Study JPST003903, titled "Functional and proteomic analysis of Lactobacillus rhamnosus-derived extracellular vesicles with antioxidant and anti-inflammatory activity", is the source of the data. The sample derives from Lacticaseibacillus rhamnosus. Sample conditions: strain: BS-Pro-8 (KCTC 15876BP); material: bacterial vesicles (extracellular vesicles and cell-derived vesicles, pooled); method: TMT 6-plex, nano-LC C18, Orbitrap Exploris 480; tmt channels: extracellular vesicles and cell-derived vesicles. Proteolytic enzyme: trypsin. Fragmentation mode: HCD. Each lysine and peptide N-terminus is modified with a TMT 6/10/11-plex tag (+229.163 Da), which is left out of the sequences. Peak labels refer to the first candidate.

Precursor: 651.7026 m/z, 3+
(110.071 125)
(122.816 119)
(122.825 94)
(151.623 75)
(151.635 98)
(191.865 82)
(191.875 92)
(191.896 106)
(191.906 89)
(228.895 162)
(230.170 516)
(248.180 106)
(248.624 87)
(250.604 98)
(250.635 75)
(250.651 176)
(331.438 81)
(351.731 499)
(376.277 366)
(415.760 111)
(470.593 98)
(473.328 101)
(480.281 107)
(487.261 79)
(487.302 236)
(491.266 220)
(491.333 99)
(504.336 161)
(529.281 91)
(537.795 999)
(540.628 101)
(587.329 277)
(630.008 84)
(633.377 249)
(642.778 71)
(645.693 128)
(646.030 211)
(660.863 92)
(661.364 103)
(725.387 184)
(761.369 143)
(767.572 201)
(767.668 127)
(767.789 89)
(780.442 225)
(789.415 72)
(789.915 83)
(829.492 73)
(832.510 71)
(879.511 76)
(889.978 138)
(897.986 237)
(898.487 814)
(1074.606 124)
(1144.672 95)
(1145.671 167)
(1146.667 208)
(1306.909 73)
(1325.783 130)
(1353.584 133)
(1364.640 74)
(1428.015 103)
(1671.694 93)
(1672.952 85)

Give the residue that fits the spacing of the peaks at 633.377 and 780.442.
The gap is 147.065, which matches phenylalanine (F), residue mass 147.068.

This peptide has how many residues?
The peptide is 10 residues long.

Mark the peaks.
y1 +K (376.28), y2 +Q (504.34), y3 +E (633.38), y4 +F (780.44), y5 +V (879.51), b2++ +KD (351.73), b3++ +Q (415.76), b4++ +E (480.28), b5++ +D (537.80), b6++ +V (587.33), b7++ +F (660.86), b8++ +E (725.39), b9++ +Q (789.42), b5-NH3++ (529.28), prec-H2O+++ (645.69), prec-NH3+++ (646.03), intact tag (230.17), b7++ isotope (661.36), b9++ isotope (789.92)

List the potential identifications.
{"KDQEDVFEQK": 0.99}

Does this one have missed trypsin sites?
The count is 1, after K1.

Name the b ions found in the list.
b2, b3, b4, b5, b6, b7, b8 and b9.

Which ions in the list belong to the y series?
y1, y2, y3, y4 and y5.